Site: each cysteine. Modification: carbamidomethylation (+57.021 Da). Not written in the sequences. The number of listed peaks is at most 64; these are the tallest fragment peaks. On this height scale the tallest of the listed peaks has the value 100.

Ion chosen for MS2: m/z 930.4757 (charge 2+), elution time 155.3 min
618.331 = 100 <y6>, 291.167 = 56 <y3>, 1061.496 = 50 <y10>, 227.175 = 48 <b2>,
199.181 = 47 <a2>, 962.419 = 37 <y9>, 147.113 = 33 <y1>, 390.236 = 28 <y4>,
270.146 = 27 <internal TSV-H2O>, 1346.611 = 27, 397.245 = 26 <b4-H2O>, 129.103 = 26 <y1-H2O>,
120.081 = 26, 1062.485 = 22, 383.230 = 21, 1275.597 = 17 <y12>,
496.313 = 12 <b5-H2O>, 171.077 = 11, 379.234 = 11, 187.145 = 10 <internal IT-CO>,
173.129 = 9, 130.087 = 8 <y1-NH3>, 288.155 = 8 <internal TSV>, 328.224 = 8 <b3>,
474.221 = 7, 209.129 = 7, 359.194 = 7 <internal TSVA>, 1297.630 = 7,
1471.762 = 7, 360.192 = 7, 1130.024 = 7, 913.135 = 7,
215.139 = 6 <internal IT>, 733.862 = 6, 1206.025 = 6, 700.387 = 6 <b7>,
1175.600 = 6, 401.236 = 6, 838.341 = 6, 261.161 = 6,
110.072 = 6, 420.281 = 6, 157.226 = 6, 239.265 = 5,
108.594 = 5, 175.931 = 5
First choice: LITSVADVVNN(deam)DPMVGSK
Probability: 0.50
Competing matches: LITSVADVVN(deam)NDPMVGSK 0.50
The doubt is over which residue is modified.
Protein's organism: Homo sapiens
Measured neutral mass: 1858.937 Da

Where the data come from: Material from Homo sapiens was analysed. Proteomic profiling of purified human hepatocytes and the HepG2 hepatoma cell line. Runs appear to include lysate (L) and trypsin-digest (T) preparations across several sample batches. Experimental condition: method: Q Exactive, LC-MS/MS. The protease used was trypsin. Fragmentation by HCD.